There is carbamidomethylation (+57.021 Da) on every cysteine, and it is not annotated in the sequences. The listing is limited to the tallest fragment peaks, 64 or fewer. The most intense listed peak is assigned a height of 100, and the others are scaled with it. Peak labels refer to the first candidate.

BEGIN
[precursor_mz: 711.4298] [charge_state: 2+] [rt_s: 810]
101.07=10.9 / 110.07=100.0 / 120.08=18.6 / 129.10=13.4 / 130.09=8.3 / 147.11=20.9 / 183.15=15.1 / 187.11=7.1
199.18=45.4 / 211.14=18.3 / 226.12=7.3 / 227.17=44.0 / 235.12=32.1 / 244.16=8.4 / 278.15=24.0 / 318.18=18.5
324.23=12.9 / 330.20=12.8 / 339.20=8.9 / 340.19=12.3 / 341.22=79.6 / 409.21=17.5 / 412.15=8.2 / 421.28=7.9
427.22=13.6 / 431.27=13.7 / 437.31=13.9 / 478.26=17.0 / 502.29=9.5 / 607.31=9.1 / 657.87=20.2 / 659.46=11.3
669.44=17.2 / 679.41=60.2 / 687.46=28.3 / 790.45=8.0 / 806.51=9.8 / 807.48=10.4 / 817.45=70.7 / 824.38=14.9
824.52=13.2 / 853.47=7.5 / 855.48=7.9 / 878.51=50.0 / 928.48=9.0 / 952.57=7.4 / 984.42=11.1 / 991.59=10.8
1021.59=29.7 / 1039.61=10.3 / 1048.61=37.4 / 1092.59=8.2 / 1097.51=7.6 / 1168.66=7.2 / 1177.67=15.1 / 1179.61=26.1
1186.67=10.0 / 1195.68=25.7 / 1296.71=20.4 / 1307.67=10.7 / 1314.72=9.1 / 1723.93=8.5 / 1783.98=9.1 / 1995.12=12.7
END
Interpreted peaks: 101.07 is imm Q, 120.08 is imm F, 129.10 is y1-H2O+, 130.09 is y1-NH3+, 147.11 is y1+, 199.18 is a2+, 227.17 is b2+, 244.16 is y2+, 318.18 is internal LFG, 339.20 is internal PQL, 341.22 is y3+, 431.27 is b4+, 679.41 is y6+, 790.45 is y7-NH3+, 807.48 is y7+, 878.51 is y8+, 991.59 is y9+, 1048.61 is y10+, 1195.68 is y11+
Possible peptides:
- LLFGIAQPQLPPK | very high
Monoisotopic mass: 1420.8442 Da | Mass error: +0.6 ppm | Intensity explained: 40% | Measured neutral mass: 1420.845 Da | Order taken from the database: P8-L10

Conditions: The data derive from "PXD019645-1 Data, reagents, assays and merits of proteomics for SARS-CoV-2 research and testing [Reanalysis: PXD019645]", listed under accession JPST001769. The peptides come from proteins digested with trypsin. Spectra from Orbitrap Fusion Lumos.